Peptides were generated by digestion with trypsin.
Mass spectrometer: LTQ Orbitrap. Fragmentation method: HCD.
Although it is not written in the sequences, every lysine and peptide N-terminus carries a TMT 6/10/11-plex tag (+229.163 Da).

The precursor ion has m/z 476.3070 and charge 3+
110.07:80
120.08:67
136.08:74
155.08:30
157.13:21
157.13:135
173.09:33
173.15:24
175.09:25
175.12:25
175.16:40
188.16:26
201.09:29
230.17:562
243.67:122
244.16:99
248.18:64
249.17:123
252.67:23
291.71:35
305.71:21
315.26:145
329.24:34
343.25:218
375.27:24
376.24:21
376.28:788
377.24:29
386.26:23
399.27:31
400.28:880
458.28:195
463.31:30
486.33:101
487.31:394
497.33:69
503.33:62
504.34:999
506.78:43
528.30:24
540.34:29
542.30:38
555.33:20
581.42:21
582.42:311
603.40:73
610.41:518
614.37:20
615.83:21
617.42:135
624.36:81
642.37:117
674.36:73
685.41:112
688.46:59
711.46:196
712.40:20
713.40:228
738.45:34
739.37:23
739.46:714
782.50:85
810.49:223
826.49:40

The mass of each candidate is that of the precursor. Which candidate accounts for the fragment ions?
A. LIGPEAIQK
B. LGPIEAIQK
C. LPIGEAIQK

LGPIEAIQK (B). b and y ions matched: 9 for A, 11 for B and 9 for C.

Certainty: high, 99%
Ion assignments: 504.34 (y(2)) | 400.28 (b(2)) | 376.28 (y(1)) | 739.46 (b(5)) | 230.17 (whole tag) | 610.41 (b(4)) | 487.31 (y(2)-NH3) | 582.42 (a(4)) | 810.49 (b(6)) | 343.25 (b(1)) | 711.46 (a(5)) | 315.26 (a(1)) | 617.42 (y(3)) | 486.33 (y(2)-H2O) | 244.16 (y(2)-NH3++) | 782.50 (a(6)) | 497.33 (b(3)) | 688.46 (y(4)) | 173.09 (internal EA-CO) | 155.08 (internal GP) | 201.09 (internal EA) | 252.67 (y(2)++)